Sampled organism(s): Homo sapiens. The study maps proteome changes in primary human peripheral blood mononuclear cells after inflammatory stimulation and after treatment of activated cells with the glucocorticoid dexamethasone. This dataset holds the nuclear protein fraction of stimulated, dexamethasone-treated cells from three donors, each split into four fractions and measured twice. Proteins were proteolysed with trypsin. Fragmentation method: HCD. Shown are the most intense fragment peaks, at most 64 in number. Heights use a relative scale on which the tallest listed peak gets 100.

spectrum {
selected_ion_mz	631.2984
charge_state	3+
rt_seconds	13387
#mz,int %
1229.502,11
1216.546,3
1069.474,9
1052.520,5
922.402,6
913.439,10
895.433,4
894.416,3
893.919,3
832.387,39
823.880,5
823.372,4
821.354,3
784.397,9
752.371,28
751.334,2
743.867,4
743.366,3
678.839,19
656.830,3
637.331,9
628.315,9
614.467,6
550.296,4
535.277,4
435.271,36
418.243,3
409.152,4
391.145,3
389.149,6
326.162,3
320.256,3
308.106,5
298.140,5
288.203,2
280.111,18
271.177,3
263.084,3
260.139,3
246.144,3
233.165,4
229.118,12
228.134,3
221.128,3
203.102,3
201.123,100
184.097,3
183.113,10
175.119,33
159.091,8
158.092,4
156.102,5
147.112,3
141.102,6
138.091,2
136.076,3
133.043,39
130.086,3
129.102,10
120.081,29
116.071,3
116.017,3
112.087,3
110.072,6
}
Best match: DLC[+57.0215]FTWREFSDFIR [firm, 99%]
Modified residues: carbamidomethylation on C3; Error: +0.6 ppm; Matched intensity: 76%; Bond coverage: 12 of 13; Residues the ladder does not order: D1-L2
Marked peaks:
  112.087 immonium R-NH3
  120.081 immonium F
  133.043 immonium C(cam)
  158.092 y1-NH3+
  159.091 immonium W
  175.119 y1+
  201.123 a2+
  229.118 b2+
  271.177 y2-NH3+
  280.111 int(C[+57.0215]F-CO)
  288.203 y2+
  308.106 int(C[+57.0215]F)
  389.149 b3+
  391.145 int(C[+57.0215]FT-H2O)
  409.152 int(C[+57.0215]FT)
  418.243 y3-NH3+
  435.271 y3+
  535.277 y8++
  550.296 y4+
  628.315 y9++
  637.331 y5+
  678.839 y10++
  743.366 y11-H2O++
  743.867 y11-H2O++ iso1
  752.371 y11++
  784.397 y6+
  823.880 y12-NH3++
  832.387 y12++
  895.433 y7-H2O+
  913.439 y7+
  1052.520 y8-NH3+